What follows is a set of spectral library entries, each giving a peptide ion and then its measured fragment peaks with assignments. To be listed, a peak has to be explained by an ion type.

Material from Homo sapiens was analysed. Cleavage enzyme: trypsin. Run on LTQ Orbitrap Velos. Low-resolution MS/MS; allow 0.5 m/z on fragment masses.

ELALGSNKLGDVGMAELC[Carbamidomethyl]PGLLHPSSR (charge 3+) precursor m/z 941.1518
446.20:86 y4+, 482.30:31 y9++, 583.28:39 y5+, 618.97:36 y11++ or b13-H2O++, 696.45:17 y6+, 718.90:30 y13++, 862.64:63 y16++, 963.53:85 y9+
964.55:46 y9+ M+1, 1069.40:18 y20++, 1120.27:43 b22++, 1123.49:72 y10+, 1124.51:23 y10+ M+1, 1169.85:20 y22++, 1179.55:56 b12-H2O+ or b23-H2O++, 1188.56:100 b23++
1197.87:21 b12+ or y23++, 1236.77:27 y11+
Estimated probability: 0.99

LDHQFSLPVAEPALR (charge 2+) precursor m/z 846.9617
456.33:83 y4+, 494.17:20 b4+, 585.38:22 y5+, 641.26:43 b5+, 656.31:30 y6+, 710.26:24 b6-H2O+, 728.45:29 b6+, 732.85:81 y13++
837.79:25 parent-H2O++, 1052.39:100 y10+, 1108.53:32 b10+, 1199.65:81 y11+, 1237.57:49 b11+
Estimated probability: 0.99